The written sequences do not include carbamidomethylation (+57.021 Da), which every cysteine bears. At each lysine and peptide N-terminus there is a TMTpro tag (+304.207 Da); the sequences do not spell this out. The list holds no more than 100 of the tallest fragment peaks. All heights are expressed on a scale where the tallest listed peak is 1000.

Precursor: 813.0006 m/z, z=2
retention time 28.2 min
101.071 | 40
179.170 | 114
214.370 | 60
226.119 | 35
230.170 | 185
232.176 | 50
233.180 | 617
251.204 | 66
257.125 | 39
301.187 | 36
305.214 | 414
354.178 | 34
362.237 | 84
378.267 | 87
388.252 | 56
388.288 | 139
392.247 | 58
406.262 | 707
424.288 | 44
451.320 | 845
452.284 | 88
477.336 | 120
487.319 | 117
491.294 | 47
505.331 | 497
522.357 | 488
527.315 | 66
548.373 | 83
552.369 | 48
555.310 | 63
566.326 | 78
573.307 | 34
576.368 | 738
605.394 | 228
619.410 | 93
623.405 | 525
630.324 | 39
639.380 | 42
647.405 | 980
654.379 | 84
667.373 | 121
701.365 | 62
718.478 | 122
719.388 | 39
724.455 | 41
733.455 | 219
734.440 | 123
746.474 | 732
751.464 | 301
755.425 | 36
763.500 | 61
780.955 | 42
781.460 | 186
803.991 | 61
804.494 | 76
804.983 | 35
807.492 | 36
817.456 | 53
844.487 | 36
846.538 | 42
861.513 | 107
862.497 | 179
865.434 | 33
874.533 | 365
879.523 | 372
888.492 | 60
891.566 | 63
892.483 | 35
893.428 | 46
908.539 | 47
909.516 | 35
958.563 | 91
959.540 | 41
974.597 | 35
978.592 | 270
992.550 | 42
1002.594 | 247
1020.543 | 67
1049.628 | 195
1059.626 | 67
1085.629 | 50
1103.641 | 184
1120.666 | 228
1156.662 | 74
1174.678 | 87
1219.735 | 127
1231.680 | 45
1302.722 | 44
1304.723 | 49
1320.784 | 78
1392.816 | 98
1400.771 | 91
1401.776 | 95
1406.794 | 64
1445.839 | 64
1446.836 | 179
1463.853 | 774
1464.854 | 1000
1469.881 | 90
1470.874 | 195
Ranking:
1. TVAAVQQTAK [99%]
Modified residues: only the fixed ones
Elemental formula: C59[13C]14H127N15[15N]4O21
Monoisotopic mass: 1623.9805 Da
Intensity explained: 61%
Bond coverage: 9 of 9
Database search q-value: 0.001
Protein: TBC1 domain family member 1 (TBC1D1, Q86TI0)
Species: Homo sapiens
Observed mass: 1623.987 Da
Termini: one end was not made by the enzyme
Order taken from the database: none
Peak assignments: 101.07 imm Q | 257.13 int. QQ | 305.21 cleaved tag | 378.27 a1 | 406.26 b1 | 451.32 y1 | 477.34 a2 | 487.32 b2-H2O | 505.33 b2 | 522.36 y2 | 548.37 a3 | 576.37 b3 | 605.39 y3-H2O | 619.41 a4 | 623.41 y3 | 647.41 b4 | 718.48 a5 | 733.46 y4-H2O | 734.44 y4-NH3 | 746.47 b5 | 751.46 y4 | 803.99 precursor-H2O^2+ | 804.49 precursor-H2O^2+ isotope | 846.54 a6 | 861.51 y5-H2O | 862.50 y5-NH3 | 874.53 b6 | 879.52 y5 | 974.60 a7 | 978.59 y6 | 1002.59 b7 | 1049.63 y7 | 1085.63 b8-H2O | 1103.64 b8 | 1120.67 y8 | 1156.66 b9-H2O | 1174.68 b9 | 1219.74 y9

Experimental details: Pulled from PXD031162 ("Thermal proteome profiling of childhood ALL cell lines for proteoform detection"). Sample species: Homo sapiens. Thermal proteome profiling of 20 childhood B cell precursor acute lymphoblastic leukemia cell lines was used to detect functional proteoform groups from peptide melting curves and to link proteoform thermal stability to drug sensitivity. Each TMTpro 16-plex set combines eight heating temperatures (41–63 °C) of two cell lines and was deeply fractionated by HiRIEF before LC-MS/MS. Digestion was done with trypsin. Which instrument and fragmentation? Q Exactive HF and HCD.